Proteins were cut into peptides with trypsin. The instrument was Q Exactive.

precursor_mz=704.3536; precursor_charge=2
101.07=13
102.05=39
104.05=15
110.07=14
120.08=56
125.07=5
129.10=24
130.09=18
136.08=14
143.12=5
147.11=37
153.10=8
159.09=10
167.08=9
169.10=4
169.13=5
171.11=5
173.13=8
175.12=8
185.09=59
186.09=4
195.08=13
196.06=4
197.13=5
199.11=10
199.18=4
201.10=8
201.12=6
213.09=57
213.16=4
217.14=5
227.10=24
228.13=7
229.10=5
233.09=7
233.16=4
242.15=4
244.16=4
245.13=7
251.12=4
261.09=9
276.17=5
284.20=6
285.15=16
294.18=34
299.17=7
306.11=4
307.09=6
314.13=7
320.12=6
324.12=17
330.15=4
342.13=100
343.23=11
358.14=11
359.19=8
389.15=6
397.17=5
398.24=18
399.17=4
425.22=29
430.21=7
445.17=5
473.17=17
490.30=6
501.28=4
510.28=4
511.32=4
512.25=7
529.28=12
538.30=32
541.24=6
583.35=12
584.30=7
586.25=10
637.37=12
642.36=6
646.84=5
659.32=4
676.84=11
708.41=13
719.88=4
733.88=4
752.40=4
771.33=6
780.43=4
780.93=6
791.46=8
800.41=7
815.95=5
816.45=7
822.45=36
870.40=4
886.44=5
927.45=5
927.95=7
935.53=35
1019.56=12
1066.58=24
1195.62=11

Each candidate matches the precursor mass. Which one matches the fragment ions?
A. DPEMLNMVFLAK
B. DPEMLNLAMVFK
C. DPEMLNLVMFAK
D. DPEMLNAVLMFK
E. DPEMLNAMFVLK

D - DPEMLNAVLMFK.

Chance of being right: 99%
Fragment annotation:
102.05  imm. E
104.05  imm. M
120.08  imm. F
129.10  y1-H2O
130.09  y1-NH3
143.12  internal AV-CO
147.11  y1
171.11  internal AV
185.09  a2
186.09  internal NA
195.08  b2-H2O
199.11  internal PE-CO
213.09  b2
213.16  internal VL
217.14  internal ML-CO
227.10  internal PE
228.13  internal LN
233.09  internal EM-CO
245.13  internal ML
261.09  internal EM
276.17  y2-H2O
284.20  internal AVL
285.15  internal NAV
294.18  y2
299.17  internal LNA
314.13  a3
324.12  b3-H2O
342.13  b3
358.14  internal PEM
398.24  internal LNAV
425.22  y3
430.21  internal MLNA
445.17  a4
473.17  b4
538.30  y4
586.25  b5
637.37  y5
646.84  y11++
708.41  y6
771.33  b7
822.45  y7
870.40  b8
935.53  y8
1066.58  y9
1195.62  y10